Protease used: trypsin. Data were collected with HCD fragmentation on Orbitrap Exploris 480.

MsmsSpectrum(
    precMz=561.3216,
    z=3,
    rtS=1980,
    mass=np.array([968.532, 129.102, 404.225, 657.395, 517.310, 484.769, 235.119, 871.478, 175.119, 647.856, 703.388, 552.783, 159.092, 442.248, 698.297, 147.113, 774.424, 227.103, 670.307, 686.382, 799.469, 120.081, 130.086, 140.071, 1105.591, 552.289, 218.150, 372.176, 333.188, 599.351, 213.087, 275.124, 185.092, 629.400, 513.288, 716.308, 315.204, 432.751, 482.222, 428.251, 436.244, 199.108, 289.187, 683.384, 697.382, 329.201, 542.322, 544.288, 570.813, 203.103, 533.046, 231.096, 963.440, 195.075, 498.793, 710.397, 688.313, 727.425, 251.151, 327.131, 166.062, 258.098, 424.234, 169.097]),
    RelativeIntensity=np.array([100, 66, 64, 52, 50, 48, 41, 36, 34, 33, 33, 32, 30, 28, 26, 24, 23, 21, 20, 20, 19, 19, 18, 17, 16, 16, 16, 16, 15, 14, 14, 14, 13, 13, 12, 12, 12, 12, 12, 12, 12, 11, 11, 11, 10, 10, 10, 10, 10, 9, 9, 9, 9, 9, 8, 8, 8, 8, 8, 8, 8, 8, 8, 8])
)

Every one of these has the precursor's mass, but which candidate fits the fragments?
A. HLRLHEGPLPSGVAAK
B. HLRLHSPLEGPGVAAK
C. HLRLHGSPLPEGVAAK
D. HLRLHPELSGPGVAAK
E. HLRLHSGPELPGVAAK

Answer: D
Compare the matched b and y ions: 9 for A, 12 for B, 11 for C, 15 for D and 11 for E.

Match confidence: 0.99
Assigned peaks:
  147.113 y1 +K
  218.150 y2 +A
  289.187 y3 +A
  599.351 y7
  686.382 y8 +S
  799.469 y9 +L
  513.288 y11^2 +PE
  251.151 b2 +HL
  657.395 b5 +RLH
  329.201 b5^2
  442.248 b7^2 +PE
  498.793 b8^2 +L
  570.813 b10^2 +SG
  647.856 b12^2 +PG
  697.382 b13^2 +V
  129.102 y1-18
  130.086 y1-17
  428.251 y5-17
  629.400 a5